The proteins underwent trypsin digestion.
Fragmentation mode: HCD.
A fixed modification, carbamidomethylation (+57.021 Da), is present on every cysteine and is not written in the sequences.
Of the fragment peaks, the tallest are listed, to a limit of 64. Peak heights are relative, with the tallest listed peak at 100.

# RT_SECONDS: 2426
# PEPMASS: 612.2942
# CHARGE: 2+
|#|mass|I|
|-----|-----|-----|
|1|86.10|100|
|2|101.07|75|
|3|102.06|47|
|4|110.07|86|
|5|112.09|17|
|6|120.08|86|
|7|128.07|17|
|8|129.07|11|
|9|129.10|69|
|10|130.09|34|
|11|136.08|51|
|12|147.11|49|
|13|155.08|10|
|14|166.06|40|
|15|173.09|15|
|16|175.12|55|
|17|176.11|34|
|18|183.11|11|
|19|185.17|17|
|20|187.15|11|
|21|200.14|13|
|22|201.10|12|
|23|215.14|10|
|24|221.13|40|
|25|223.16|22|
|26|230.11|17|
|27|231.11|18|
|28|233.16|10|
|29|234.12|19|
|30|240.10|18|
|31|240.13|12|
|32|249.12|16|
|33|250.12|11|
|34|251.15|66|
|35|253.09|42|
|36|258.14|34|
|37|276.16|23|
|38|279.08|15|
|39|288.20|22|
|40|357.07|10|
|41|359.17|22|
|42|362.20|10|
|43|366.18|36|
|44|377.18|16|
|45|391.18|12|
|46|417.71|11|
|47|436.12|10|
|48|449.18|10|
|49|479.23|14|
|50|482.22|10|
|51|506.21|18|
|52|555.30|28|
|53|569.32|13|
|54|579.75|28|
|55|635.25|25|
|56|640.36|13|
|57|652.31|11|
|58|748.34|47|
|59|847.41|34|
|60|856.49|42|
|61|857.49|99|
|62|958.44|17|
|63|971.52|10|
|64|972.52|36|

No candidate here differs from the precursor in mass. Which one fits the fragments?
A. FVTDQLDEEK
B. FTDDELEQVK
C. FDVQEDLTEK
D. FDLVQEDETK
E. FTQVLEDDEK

E, i.e. FTQVLEDDEK. Compare the matched b and y ions: 2 for A, 2 for B, 2 for C, 1 for D and 9 for E.

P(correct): 99%
Peak annotations: 86.10 (imm L/I); 101.07 (imm Q); 102.06 (imm E); 120.08 (imm F); 129.10 (y1-H2O); 130.09 (y1-NH3); 147.11 (y1); 221.13 (a2); 231.11 (b2-H2O); 249.12 (b2); 258.14 (y2-H2O); 276.16 (y2); 359.17 (b3-H2O); 377.18 (b3); 391.18 (y3); 479.23 (y8-H2O++); 506.21 (y4); 635.25 (y5); 748.34 (y6); 847.41 (y7); 958.44 (y8-NH3)